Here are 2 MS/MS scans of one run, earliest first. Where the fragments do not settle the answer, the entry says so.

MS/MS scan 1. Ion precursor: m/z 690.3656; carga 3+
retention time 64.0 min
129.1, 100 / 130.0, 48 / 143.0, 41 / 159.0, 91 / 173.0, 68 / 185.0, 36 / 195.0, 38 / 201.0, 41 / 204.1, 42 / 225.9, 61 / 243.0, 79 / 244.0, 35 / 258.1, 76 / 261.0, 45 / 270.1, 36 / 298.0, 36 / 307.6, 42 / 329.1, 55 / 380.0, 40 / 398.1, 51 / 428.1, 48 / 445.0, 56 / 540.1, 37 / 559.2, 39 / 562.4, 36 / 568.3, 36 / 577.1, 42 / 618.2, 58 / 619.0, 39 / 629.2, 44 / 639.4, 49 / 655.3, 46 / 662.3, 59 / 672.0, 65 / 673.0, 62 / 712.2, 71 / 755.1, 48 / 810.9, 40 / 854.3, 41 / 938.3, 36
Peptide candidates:
#1 TGVAVNKPAEFTVDAK[Carbamyl]HGGK, very weak
Peak assignments: 204.1 y2 | 261.0 y3 | 398.1 y4 | 755.1 y7 | 854.3 y8 | 159.0 b2 | 258.1 b3 | 329.1 b4 | 428.1 b5 | 243.0 y3-H2O

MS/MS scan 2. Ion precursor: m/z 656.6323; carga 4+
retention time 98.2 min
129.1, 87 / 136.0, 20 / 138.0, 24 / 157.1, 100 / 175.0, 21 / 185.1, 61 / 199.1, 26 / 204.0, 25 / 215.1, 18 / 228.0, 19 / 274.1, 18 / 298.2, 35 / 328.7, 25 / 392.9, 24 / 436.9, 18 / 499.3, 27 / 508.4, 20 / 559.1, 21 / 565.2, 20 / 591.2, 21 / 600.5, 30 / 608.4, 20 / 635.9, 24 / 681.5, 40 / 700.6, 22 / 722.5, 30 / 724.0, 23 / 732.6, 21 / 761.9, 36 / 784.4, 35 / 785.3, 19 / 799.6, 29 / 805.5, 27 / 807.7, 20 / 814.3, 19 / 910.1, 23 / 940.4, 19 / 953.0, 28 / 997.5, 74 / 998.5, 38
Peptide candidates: not identified

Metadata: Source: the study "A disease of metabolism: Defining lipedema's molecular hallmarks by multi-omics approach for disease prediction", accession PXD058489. Sample organism: Homo sapiens. Conditions of this sample: run type: fraction series; material: subcutaneous adipose tissue; fraction: gel slice 1. Enzyme used for proteolysis: trypsin. Tandem mass spectra were obtained on Orbitrap Fusion Lumos. Low-resolution MS/MS; allow 0.5 m/z on fragment masses.